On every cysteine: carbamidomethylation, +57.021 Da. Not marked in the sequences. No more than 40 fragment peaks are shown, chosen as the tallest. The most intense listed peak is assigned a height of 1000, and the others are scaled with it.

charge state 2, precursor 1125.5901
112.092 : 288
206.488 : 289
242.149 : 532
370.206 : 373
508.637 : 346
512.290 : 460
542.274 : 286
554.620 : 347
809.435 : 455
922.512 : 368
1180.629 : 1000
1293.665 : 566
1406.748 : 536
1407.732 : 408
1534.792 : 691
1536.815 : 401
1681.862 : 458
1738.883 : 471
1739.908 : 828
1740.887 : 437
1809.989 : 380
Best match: GALQAAGFQLNEQLYQMIVR
Confidence: high, 90%
PTMs: none; Monoisotopic mass: 2249.1627 Da; Precursor error: +1.3 ppm; Explained intensity: 49%; Taxon: Homo sapiens; Neutral mass: 2249.166 Da; Residues whose order the peaks leave open: G1-L3, N11-Q13, Y15-R20
Peak identities:
112.092 : 288 <unknown>
206.488 : 289 <unknown>
242.149 : 532 <b3>
370.206 : 373 <b4>
508.637 : 346 <unknown>
512.290 : 460 <b6>
542.274 : 286 <unknown>
554.620 : 347 <unknown>
809.435 : 455 <y6>
922.512 : 368 <y7>
1180.629 : 1000 <unknown>
1293.665 : 566 <y10>
1406.748 : 536 <y11>
1407.732 : 408 <unknown>
1534.792 : 691 <y12>
1536.815 : 401 <unknown>
1681.862 : 458 <y13>
1738.883 : 471 <y14>
1739.908 : 828 <unknown>
1740.887 : 437 <unknown>
1809.989 : 380 <unknown>

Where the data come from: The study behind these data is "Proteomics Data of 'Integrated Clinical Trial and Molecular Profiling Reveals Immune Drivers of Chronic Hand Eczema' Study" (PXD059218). Organism: Homo sapiens. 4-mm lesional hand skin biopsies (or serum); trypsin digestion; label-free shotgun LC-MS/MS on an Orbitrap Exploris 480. Recorded for this sample: material: skin. Cleaved with trypsin. Spectra from Orbitrap Exploris 480, fragmentation method HCD.